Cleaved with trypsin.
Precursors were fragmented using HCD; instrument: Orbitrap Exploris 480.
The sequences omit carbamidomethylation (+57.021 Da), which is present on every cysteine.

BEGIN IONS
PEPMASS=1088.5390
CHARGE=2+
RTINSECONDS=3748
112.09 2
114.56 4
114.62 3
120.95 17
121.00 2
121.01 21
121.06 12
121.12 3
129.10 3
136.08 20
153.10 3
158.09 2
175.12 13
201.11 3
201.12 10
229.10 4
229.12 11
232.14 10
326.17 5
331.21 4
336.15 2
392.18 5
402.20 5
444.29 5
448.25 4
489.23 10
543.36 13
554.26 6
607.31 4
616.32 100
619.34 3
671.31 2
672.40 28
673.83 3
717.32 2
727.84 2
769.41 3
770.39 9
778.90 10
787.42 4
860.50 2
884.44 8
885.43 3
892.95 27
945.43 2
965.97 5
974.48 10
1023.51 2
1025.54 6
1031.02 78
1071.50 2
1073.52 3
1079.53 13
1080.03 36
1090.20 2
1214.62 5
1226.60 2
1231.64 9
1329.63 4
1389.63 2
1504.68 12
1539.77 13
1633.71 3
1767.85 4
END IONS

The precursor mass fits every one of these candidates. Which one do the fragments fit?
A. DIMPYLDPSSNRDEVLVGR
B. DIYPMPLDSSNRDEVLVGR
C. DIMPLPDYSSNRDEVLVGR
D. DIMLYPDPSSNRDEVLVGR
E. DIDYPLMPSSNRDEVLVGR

Best fit: B

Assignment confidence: 99%
Identified fragments: Imm-R-NH3 = 112.09, Imm-Y = 136.08, y1-NH3 = 158.09, y1 = 175.12, internal PM-CO = 201.11, a2 = 201.12, internal PM = 229.10, b2 = 229.12, y2 = 232.14, internal PLD = 326.17, y3 = 331.21, b3 = 392.18, y4 = 444.29, b4 = 489.23, y5 = 543.36, internal PMPLD = 554.26, y11-H2O++ = 607.31, y11++ = 616.32, y6 = 672.40, y12++ = 673.83, b6 = 717.32, y7-H2O = 769.41, y14++ = 778.90, y7 = 787.42, y16-NH3++ = 884.44, y16++ = 892.95, b8 = 945.43, y17-NH3++ = 965.97, y17++ = 974.48, y18++ = 1031.02, precursor-H2O++ = 1079.53, precursor-NH3++ = 1080.03, y11-NH3 = 1214.62, y11 = 1231.64, y12-NH3 = 1329.63, b12 = 1389.63, b13 = 1504.68, y14-NH3 = 1539.77, b14 = 1633.71, y16-NH3 = 1767.85